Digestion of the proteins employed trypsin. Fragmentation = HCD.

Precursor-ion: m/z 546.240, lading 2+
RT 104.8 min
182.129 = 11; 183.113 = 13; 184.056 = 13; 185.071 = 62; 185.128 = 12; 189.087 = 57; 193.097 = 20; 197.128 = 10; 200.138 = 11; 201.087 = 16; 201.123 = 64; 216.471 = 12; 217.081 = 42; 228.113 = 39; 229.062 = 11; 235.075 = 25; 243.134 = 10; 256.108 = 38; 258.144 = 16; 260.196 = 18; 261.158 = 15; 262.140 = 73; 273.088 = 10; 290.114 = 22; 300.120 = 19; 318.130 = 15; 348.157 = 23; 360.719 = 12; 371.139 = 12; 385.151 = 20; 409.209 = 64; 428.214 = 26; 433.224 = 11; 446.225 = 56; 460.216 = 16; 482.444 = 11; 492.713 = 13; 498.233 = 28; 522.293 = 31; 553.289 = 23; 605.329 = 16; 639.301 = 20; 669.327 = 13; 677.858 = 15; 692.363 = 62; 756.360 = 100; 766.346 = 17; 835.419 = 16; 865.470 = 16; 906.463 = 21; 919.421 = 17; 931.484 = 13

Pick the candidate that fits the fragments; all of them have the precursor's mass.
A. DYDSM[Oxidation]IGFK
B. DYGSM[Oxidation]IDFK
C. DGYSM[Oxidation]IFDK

C, peptide DGYSM[Oxidation]IFDK.

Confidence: 99%
Interpreted peaks: 262.14 is y2; 409.21 is y3; 522.29 is y4; 669.33 is y5; 756.36 is y6; 919.42 is y7; 460.22 is y7^2; 605.33 is y5-CH4SO; 692.36 is y6-CH4SO; 428.21 is y7-CH4SO^2; 766.35 is b7-CH4SO; 348.16 is int. SM[Oxidation]I